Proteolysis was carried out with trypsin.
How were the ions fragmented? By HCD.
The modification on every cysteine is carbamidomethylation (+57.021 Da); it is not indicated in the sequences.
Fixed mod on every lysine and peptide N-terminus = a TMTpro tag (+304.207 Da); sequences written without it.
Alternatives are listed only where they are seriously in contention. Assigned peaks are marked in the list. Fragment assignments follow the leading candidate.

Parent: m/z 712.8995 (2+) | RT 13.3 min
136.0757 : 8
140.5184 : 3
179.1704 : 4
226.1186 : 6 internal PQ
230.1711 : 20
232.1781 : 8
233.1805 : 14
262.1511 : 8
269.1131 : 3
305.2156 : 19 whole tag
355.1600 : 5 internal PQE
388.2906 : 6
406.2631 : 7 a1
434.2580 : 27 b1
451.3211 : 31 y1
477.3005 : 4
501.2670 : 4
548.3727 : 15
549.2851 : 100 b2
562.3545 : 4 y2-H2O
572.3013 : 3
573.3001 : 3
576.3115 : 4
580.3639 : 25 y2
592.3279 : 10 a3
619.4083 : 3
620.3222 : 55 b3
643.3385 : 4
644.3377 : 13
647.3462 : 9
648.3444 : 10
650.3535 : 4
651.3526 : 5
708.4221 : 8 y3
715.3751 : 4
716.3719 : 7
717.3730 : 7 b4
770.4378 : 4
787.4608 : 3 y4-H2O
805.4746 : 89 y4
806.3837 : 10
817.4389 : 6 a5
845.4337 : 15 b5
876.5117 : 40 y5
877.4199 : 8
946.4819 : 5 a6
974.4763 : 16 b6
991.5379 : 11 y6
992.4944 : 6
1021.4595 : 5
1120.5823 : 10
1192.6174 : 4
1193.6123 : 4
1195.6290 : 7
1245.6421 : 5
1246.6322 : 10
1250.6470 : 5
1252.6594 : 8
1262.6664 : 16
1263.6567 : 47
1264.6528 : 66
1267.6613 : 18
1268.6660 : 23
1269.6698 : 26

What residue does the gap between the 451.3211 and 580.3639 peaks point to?
Gap: 129.0428 | Match: glutamate (E) | Residue mass: 129.0426

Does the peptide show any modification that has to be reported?
No, none to report.

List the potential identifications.
EDAPQEK, probability 99%

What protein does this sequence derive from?
Uncharacterized protein KIAA1671 (KIAA1671, Q9BY89), residues 1474 to 1480.

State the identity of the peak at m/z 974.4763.
m/z 974.4763 is due to b6, that is, the first 6 residues (EDAPQE), charge 1+.

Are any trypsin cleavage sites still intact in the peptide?
Missed sites: 0.